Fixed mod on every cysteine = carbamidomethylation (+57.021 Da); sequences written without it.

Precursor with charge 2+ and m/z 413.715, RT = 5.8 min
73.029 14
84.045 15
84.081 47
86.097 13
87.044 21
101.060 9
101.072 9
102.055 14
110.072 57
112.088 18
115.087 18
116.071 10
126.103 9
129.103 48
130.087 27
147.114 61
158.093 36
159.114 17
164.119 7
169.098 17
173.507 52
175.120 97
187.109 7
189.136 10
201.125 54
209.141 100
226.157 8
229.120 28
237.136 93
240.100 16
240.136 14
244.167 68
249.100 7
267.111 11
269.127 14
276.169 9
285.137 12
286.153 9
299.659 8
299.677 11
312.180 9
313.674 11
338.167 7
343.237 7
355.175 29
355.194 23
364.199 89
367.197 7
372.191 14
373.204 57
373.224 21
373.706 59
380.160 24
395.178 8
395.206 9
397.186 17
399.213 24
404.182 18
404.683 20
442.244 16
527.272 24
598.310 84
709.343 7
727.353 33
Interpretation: VEAQSHR - secure, 99%
PTMs: none
Monoisotopic mass: 825.4093 Da
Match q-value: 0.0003
Protein's organism: Saccharomyces cerevisiae
Precursor neutral mass: 825.415 Da
Order taken from the database: none
Fragment matches:
m/z 84.045: E-H2O immonium
m/z 101.072: Q immonium
m/z 102.055: E immonium
m/z 110.072: H immonium
m/z 112.088: R-NH3 immonium
m/z 158.093: y1-NH3+
m/z 175.120: y1+
m/z 201.125: a2+
m/z 229.120: b2+
m/z 299.659: y5++
m/z 312.180: y2+
m/z 355.175: y6-H2O++
m/z 399.213: y3+
m/z 527.272: y4+
m/z 598.310: y5+
m/z 709.343: y6-H2O+
m/z 727.353: y6+

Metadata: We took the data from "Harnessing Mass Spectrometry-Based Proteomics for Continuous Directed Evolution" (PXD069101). Sample organism: Saccharomyces cerevisiae. Conditions of this sample: method: nano C18 LC, Orbitrap Fusion DDA, label-free. Protein cleavage by trypsin. Peptide fragmentation: HCD.